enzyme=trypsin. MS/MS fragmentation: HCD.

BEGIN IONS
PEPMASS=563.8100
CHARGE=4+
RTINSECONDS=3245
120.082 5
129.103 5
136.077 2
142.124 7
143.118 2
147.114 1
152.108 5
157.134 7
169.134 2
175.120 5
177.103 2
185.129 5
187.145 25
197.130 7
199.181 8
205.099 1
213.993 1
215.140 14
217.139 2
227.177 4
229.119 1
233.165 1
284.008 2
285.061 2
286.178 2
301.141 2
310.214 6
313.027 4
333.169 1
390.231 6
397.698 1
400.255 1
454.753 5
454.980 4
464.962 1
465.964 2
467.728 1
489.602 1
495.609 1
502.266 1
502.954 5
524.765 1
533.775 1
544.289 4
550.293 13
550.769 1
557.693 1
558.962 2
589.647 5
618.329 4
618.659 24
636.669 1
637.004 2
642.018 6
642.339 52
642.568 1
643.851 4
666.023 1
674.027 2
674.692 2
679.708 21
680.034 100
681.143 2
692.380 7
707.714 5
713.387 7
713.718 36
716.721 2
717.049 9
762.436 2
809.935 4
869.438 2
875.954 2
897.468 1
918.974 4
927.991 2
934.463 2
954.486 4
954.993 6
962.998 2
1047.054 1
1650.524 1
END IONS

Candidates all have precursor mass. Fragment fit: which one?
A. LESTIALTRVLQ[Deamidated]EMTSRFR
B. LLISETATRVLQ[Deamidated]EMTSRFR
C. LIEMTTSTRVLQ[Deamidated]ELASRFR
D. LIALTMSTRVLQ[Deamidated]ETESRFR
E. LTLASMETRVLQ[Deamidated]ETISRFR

Candidate E: LTLASMETRVLQ[Deamidated]ETISRFR. Matched ions (b and y): 3 for A, 3 for B, 3 for C, 3 for D and 12 for E.

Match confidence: fairly high
Could also be: LTLASMETRVLQETISRFR as its M+1 isotope - very low
Marked peaks (first sequence):
mz,ion
175.120,y1+ +R
390.231,y6++
454.753,y7++ +E
502.954,y12+++
589.647,y14+++ +ME
618.659,y15+++ +S
962.998,y16++ +A
642.339,y16+++
680.034,y17+++ +L
713.718,y18+++ +T
215.140,b2+ +LT
502.266,b9++
762.436,y6-NH3+
809.935,y13-NH3++
918.974,y15-NH3++
954.486,y16-NH3++
197.130,b2-H2O+
310.214,b3-H2O+
187.145,a2+
157.134,internal LA-CO
185.129,internal LA
286.178,internal TLA
120.082,Imm-F
954.993,y16-NH3++ isotope